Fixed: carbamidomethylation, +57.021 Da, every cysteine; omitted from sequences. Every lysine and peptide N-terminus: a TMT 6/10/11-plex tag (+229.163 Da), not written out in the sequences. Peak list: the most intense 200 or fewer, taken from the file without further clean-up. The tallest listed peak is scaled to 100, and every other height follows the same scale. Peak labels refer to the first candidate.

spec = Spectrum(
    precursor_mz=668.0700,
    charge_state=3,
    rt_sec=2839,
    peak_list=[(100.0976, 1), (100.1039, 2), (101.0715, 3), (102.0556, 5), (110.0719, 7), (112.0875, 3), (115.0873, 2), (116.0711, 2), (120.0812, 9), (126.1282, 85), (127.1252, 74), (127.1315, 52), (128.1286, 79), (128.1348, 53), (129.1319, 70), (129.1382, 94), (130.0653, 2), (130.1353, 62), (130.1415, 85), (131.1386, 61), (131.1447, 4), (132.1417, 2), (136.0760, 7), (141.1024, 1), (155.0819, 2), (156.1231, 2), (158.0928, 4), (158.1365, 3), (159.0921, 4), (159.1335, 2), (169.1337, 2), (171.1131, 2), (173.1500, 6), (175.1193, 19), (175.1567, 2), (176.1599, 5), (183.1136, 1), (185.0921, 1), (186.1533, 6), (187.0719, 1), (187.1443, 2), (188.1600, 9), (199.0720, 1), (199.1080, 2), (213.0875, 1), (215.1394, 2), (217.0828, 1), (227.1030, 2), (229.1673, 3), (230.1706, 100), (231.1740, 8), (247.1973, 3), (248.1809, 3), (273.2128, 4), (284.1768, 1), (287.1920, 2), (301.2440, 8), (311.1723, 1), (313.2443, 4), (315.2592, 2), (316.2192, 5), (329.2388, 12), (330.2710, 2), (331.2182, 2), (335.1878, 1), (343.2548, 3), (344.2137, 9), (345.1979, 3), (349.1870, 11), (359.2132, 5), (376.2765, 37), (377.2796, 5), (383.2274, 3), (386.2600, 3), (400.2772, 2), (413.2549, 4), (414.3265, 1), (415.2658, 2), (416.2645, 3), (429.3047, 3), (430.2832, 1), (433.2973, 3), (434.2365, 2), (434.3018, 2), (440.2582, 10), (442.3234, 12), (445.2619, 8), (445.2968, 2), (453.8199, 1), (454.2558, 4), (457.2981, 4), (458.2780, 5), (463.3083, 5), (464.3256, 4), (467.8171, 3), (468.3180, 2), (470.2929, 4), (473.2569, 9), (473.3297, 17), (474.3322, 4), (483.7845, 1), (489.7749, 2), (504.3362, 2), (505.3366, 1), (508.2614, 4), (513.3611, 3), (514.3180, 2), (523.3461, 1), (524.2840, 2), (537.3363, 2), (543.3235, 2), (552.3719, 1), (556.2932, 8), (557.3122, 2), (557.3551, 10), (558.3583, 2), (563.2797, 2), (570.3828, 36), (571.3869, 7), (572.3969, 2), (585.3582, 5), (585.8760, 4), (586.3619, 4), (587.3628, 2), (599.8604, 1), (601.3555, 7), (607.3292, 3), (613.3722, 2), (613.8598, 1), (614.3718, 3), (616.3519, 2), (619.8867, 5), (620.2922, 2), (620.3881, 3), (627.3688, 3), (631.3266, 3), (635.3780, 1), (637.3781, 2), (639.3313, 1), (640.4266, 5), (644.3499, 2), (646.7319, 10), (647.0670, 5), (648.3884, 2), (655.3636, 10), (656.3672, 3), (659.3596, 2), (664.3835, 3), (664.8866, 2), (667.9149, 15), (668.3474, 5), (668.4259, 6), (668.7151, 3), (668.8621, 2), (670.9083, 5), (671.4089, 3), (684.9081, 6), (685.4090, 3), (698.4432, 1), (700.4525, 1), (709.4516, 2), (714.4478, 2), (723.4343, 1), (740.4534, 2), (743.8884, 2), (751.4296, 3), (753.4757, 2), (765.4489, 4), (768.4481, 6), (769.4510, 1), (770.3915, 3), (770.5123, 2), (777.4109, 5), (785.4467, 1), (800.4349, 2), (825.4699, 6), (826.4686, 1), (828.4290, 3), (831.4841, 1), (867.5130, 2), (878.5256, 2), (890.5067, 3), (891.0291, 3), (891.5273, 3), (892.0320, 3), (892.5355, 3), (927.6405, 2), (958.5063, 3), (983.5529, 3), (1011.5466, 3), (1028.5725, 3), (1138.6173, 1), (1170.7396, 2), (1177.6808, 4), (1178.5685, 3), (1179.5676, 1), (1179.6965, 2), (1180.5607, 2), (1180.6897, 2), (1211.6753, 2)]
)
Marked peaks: 376.2765: y1+ +K; 473.3297: y2+ +P; 570.3828: y3+ +P; 927.6405: y4+ +K; 464.3256: y4++; 1170.7396: y6+ +GW; 585.8760: y6++; 344.2137: b1+ +N; 473.2569: b2+ +E; 620.2922: b3+ +M(ox); 552.3719: y3-H2O+; 556.2932: b3-CH4SO+; 655.3636: b4-CH4SO+; 768.4481: b5-CH4SO+; 825.4699: b6-CH4SO+; 1011.5466: b7-CH4SO+; 316.2192: a1+; 445.2619: a2+; 646.7319: precursor-CH4SO+++; 714.4478: int. IGWK; 102.0556: immonium E; 159.0921: immonium W; 230.1706: intact tag; 126.1282: tag reporter; 127.1252: tag reporter; 127.1315: tag reporter; 128.1286: tag reporter; 128.1348: tag reporter; 129.1319: tag reporter; 129.1382: tag reporter; 130.1353: tag reporter; 130.1415: tag reporter; 131.1386: tag reporter; 131.1447: tag reporter; 132.1417: tag reporter iso1; 231.1740: intact tag iso1; 377.2796: y1+ iso1; 474.3322: y2+ iso1; 571.3869: y3+ iso1; 647.0670: precursor-CH4SO+++ iso1; 656.3672: b4-CH4SO+ iso1; 769.4510: b5-CH4SO+ iso1; 826.4686: b6-CH4SO+ iso1
Suggested sequence: NEM(ox)VIGWKPPK
Reliability: 90%
Chemical formula: C84[13C]12H155N18[15N]3O22S
Theoretical neutral mass: 2001.1690 Da
Share of listed intensity explained: 68%
Backbone bonds with an ion: 8 of 10
From protein: Myomesin-3 (Myom3, A2ABU4)

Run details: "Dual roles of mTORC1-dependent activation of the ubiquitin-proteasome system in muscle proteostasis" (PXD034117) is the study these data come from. The sample was obtained from Mus musculus. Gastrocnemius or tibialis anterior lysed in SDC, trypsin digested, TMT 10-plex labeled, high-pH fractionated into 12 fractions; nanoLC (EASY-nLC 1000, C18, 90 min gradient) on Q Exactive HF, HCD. The sample: material: skeletal muscle. Digest: trypsin. Spectra were acquired on Q Exactive HF.